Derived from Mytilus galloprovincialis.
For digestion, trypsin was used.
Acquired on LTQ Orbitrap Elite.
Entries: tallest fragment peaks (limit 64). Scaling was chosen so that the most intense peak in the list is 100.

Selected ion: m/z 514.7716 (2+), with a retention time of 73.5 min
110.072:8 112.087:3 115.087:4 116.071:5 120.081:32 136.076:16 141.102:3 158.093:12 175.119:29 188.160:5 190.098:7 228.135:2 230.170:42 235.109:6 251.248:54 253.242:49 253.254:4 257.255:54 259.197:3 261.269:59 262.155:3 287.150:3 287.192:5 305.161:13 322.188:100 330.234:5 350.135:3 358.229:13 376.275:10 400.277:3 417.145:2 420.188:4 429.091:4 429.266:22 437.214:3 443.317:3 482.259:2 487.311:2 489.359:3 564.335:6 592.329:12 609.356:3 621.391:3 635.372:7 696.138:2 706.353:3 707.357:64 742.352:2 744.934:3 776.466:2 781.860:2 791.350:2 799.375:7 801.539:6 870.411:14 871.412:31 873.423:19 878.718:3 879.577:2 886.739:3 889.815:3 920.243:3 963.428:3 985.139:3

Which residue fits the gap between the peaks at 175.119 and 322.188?
The gap equals 147.069 and corresponds to phenylalanine (F), which has a residue mass of 147.068.

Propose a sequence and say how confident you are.
[TMT6plex]-GAAYDFR, confident

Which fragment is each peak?
immonium R-17 (112.087); immonium F (120.081); immonium Y (136.076); y1-17 (158.093); y1 (175.119); cleaved tag (230.170); int AY (235.109); a1 (259.197); b1 (287.192); y2-17 (305.161); y2 (322.188); a2 (330.234); int AYD (350.135); b2 (358.229); y3-17 (420.188); b3 (429.266); y3 (437.214); a4 (564.335); b4 (592.329); b5 (707.357); y6 (742.352)

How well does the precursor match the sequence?
Taking 514.7718 as the calculated m/z, the error equals -0.3 ppm.